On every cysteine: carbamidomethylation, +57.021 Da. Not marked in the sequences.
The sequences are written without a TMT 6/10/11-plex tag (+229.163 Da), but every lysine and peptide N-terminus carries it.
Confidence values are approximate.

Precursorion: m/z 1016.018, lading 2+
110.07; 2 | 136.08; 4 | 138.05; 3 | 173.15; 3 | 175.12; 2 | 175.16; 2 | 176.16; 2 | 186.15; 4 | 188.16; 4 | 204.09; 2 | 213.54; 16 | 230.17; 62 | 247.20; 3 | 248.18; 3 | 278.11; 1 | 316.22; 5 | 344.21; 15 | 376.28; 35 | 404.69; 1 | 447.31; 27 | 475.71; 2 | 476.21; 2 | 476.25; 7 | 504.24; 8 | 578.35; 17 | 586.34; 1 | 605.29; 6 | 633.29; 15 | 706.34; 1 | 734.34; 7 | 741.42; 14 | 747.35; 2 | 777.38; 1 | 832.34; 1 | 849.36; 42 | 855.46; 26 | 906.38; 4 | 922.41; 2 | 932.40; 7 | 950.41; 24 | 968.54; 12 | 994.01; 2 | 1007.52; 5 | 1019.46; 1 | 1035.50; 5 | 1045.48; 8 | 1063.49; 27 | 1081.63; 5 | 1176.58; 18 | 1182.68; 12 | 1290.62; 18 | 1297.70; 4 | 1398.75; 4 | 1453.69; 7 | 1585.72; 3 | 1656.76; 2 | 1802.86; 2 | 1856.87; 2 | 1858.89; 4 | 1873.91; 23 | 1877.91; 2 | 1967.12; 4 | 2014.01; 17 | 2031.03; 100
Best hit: NCETDTLINYMAK
Chance of being right: 0.99
Chemical formula: C81[13C]8H145N19[15N]2O28S2
Calculated mass: 2030.0218 Da
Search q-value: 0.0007
Protein: Protein transport protein Sec24C (SEC24C, P53992)
Residues whose order the peaks leave open: none
Annotation: 376.28 = y1, 447.31 = y2, 578.35 = y3, 741.42 = y4, 855.46 = y5, 968.54 = y6, 1081.63 = y7, 1182.68 = y8, 1297.70 = y9, 1398.75 = y10, 344.21 = b1, 504.24 = b2, 633.29 = b3, 734.34 = b4, 849.36 = b5, 950.41 = b6, 1063.49 = b7, 1176.58 = b8, 1290.62 = b9, 1453.69 = b10, 832.34 = b5-NH3, 932.40 = b6-H2O, 1045.48 = b7-H2O, 316.22 = a1, 476.25 = a2, 605.29 = a3, 706.34 = a4, 922.41 = a6, 1035.50 = a7, 2031.03 = precursor, 278.11 = internal NY, 136.08 = imm. Y, 230.17 = intact tag

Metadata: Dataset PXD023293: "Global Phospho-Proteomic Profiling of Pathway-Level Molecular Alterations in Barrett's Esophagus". The sample was prepared from Homo sapiens. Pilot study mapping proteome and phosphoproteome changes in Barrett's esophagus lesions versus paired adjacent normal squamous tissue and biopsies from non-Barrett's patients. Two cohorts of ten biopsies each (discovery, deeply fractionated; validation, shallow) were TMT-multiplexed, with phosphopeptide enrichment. Experimental condition: material: esophageal biopsy; multiplexed: Barrett's esophagus, paired adjacent normal and non-Barrett's control biopsies. The protease here was trypsin. Instrument used: Q Exactive HF-X. Peaks come from MaxQuant's processed lists, in which most multiply charged fragments are given as 1+.